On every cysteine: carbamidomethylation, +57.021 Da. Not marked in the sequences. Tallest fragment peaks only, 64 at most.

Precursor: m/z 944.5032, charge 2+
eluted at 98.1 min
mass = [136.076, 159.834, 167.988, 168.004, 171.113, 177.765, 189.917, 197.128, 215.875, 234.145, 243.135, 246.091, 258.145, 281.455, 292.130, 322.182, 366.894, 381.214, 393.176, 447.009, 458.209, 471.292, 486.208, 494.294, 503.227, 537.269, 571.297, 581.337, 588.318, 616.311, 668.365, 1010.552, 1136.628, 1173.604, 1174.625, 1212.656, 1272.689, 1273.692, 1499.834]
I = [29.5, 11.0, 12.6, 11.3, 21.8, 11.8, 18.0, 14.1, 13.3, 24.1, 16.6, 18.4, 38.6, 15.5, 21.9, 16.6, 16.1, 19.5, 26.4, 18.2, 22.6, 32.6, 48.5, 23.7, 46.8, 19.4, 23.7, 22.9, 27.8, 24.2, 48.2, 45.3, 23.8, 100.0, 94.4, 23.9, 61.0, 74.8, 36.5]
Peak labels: 136.076 immonium Y, 171.113 b2, 234.145 y2, 246.091 MN internal, 258.145 b3, 292.130 YQ internal, 381.214 y3, 393.176 YQT internal, 486.208 b5-NH3, 494.294 y4, 503.227 b5, 581.337 y5, 588.318 a6, 616.311 b6, 668.365 y6, 1010.552 y9, 1173.604 y10, 1272.689 y11, 1273.692 y11 iso1, 1499.834 y13
Best candidate: IGSMNLVYQTISSLFSK
Match confidence: 99%
Not ruled out: -
Share of listed intensity explained: 65%; Backbone bonds with an ion: 12 of 16; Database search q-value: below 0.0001; Residues whose order the peaks leave open: I1-G2, Q9-I11, S16-K17

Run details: Apparently 1 µg total protein injected on a Q Exactive with a 12 cm column at room temperature; acetic acid may have been used in extraction. Digestion protease: trypsin. Fragmentation was carried out by HCD.